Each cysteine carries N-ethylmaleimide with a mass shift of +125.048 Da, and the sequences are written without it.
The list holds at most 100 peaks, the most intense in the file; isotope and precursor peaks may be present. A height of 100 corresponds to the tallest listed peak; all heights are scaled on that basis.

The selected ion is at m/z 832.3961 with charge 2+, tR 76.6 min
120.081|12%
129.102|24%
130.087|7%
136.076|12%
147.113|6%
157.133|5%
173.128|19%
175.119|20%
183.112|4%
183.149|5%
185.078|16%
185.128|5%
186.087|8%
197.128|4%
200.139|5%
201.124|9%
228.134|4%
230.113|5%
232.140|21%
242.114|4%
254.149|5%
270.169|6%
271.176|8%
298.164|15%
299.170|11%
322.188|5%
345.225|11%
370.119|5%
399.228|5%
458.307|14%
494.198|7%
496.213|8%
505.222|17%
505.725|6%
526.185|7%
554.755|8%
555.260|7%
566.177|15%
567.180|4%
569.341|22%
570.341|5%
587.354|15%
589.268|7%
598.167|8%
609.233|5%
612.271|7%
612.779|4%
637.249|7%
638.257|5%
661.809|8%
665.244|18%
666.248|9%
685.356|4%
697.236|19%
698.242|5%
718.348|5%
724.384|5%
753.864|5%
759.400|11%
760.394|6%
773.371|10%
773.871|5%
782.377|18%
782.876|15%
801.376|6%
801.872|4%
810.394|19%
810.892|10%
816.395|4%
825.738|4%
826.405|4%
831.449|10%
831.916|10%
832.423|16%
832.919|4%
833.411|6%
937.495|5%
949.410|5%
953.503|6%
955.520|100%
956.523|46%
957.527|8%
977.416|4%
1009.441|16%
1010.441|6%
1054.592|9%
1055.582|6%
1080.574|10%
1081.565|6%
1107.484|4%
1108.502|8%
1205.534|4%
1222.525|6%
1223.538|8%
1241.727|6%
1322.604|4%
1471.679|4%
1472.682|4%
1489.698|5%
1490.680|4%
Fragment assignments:
  175.119 y1 +R
  232.140 y2 +G
  345.225 y3 +L
  458.307 y4 +L
  587.354 y5 +E
  759.400 y7 +GD
  955.520 y9 +PV
  1054.592 y10 +V
  1222.525 y11 +D[Cation:Fe]
  230.113 b3 +TGA
  1489.698 b15
  569.341 y5-H2O
  685.356 y6-NH3
  773.371 y15-NH3++
  1471.679 b15-H2O
  254.149 int. PVG
  570.341 y5-H2O isotope
  773.871 y15-NH3++ isotope
  956.523 y9 isotope
  957.527 y9 2nd isotope
  1223.538 y11 isotope
  1472.682 b15-H2O isotope
Best candidate: TGAIVDVPVGDELLGR and an iron(III) ion in place of three protons (+52.911 Da), position not fixed by the fragments
Probability correct: 0.90
Lower-ranked matches: none found
Neutral mass: 1662.778 Da

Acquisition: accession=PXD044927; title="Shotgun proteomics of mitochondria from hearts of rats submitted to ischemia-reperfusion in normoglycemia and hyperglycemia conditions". Sample from Rattus norvegicus. Sample conditions: material: cardiac mitochondria; treatment: ex vivo ischemia-reperfusion; medium: hyperglycemic Krebs-Henseleit buffer. The protein sample was treated with trypsin for digestion. Mass spectrometer: Q Exactive HF.